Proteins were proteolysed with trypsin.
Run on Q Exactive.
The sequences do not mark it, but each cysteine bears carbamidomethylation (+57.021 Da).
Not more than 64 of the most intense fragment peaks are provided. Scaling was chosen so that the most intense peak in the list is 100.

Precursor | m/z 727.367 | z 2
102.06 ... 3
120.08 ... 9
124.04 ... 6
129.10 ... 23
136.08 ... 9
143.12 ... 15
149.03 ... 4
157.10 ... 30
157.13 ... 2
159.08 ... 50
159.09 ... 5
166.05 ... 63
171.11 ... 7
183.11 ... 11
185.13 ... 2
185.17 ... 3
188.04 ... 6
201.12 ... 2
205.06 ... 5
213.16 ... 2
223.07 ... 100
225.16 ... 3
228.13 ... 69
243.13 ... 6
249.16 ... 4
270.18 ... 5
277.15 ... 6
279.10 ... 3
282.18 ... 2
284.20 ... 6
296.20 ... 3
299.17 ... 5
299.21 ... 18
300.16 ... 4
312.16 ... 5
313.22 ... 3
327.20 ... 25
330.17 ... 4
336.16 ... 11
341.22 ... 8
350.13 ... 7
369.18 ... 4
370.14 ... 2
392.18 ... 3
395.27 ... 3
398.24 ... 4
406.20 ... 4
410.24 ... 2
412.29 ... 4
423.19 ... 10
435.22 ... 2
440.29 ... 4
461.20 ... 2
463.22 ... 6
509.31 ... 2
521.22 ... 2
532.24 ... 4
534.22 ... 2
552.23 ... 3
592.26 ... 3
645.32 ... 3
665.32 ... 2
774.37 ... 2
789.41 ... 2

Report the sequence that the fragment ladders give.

Precursor at m/z 727.367 and 2+, hence neutral mass 1452.719 Da.

y series, C-terminal end first, starting from the mass of water plus a proton (19.018):
y1 166.05: +147.03 = M(+15.99)
y2 223.07: +57.02 = G
y3 336.16: +113.09 = L/I
y4 423.19: +87.03 = S
y5 552.23: +129.04 = E
y6 665.32: +113.09 = L/I
Spacing between the final y ion and MH+: 788.41 = a gap, not read here

b ions in order from the N-terminus, measured from a proton (1.007):
b? 157.10: +156.09 = a gap consistent with R, or G + V
b? 228.13: +71.03 = A
b? 327.20: +99.07 = V
b? 440.29: +113.09 = L/I
b? 789.41: +349.12 = a gap, not read here

That gives {156.09}AVL{349.12}LESLGM[+15.9949]; these steps do not settle the rest. L stands for leucine or isoleucine, which have the same mass.

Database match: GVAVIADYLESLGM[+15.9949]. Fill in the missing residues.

The gap of 156.09 is GV, calculated 156.090.
The gap of 349.12 is ADY, calculated 349.127.
Peptide mass: 1452.717 Da (calculated).

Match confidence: secure, 99%
Peak annotations: 166.05 = y1; 223.07 = y2; 336.16 = y3; 423.19 = y4; 552.23 = y5; 665.32 = y6; 157.10 = b2; 228.13 = b3; 327.20 = b4; 440.29 = b5; 789.41 = b8; 159.08 = y2-CH4SO; 205.06 = y2-H2O; 534.22 = y5-H2O; 129.10 = a2; 299.21 = a4; 412.29 = a5; 143.12 = internal-VA-CO; 157.13 = internal-IA-CO; 171.11 = internal-VA; 183.11 = internal-SL-H2O; 185.13 = internal-IA; 185.17 = internal-VI-CO; 201.12 = internal-SL; 213.16 = internal-VI; 243.13 = internal-LE; 249.16 = internal-YL-CO; 270.18 = internal-VAV; 277.15 = internal-YL; 279.10 = internal-DY; 284.20 = internal-AVI; 300.16 = internal-IAD; 312.16 = internal-LES-H2O; 330.17 = internal-LES; 350.13 = internal-ADY; 392.18 = internal-DYL; 406.20 = internal-YLE; 463.22 = internal-IADY; 521.22 = internal-DYLE; 102.06 = Imm-E; 136.08 = Imm-Y